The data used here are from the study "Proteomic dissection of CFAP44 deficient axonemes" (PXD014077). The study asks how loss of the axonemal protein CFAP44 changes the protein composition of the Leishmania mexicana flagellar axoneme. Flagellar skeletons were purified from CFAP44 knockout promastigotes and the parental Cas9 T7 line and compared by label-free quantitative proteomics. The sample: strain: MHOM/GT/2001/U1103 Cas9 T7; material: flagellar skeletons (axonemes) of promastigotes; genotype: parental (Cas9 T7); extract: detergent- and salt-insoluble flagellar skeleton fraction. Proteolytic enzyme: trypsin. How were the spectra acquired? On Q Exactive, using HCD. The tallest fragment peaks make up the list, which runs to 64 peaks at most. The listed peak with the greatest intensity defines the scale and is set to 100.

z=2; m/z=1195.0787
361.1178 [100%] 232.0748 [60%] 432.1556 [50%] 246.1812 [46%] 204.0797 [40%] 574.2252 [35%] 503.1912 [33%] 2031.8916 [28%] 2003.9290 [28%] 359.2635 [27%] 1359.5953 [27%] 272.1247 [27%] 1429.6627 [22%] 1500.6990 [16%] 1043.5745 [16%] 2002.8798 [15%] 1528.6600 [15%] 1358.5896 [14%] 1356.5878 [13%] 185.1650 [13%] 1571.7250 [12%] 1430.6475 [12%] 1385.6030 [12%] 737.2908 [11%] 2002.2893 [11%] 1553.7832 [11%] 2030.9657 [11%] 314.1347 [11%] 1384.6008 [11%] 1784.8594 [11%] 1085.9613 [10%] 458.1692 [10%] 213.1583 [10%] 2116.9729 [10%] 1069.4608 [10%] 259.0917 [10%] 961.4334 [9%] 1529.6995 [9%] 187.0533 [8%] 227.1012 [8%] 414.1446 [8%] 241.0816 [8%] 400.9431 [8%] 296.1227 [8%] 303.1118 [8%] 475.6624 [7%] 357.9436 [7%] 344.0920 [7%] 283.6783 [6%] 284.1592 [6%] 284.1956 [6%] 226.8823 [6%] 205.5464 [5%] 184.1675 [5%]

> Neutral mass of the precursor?
2388.143 Da, obtained as 2 × (m/z − 1.00728).

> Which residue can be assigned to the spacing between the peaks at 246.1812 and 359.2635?
Delta = 113.0823; match: leucine or isoleucine (L/I) (residue mass 113.0841).

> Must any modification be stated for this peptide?
Yes. Present: carbamidomethylation on C1.

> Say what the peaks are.
y2+	246.1812
y3+	359.2635
y13+	1553.7832
b2+	232.0748
b3+	361.1178
b4+	432.1556
b5+	503.1912
b6+	574.2252
b7+	737.2908
b12+	1384.6008
b4-H2O+	414.1446
a2+	204.0797
internal VI-CO	185.1650
internal VI	213.1583
internal PE	227.1012
internal AEA	272.1247
internal AVI	284.1956
internal PES-H2O	296.1227
internal PES	314.1347
b12+ isotope	1385.6030

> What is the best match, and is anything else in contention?
  C[+57.0215]AEAAAYVNDRYPESYAVIVK, probability 99%

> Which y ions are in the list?
y2, y3 and y13.

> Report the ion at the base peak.
The identity of the m/z 361.1178 peak is b3+: the first 3 residues (CAE), charge 1+.

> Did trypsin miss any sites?
1, on the C-terminal side of R11.